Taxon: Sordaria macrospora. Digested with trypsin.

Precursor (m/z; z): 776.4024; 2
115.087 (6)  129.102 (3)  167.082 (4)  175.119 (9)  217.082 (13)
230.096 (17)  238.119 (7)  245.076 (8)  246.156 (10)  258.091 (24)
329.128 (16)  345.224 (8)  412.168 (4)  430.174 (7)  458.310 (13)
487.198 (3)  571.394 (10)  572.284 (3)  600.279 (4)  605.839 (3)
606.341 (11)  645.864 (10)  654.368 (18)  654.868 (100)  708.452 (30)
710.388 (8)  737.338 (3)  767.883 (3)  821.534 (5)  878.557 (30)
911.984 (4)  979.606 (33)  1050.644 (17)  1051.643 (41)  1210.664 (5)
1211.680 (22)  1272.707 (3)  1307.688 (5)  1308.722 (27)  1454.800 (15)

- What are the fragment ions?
  y1 +R 175.119
y2 +A 246.156
y3 +V 345.224
y4 +L 458.310
y5 +L 571.394
y6 +H 708.452
y7 +I 821.534
y8 +G 878.557
y9 +T 979.606
y10 +A 1050.644
y11 +C(cam) 1210.664
y11²⁺ 605.839
y12²⁺ +P 654.368
b2 +DE 245.076
a2 217.082
p-NH3²⁺ 767.883
internal PC(cam)-CO 230.096
internal PC(cam) 258.091
internal PC(cam)A 329.128
internal PC(cam)AT 430.174
internal PC(cam)ATG 487.198
internal PC(cam)ATGI 600.279

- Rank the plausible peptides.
  DEPC(cam)ATGIHLLVAR
Est. probability: 0.99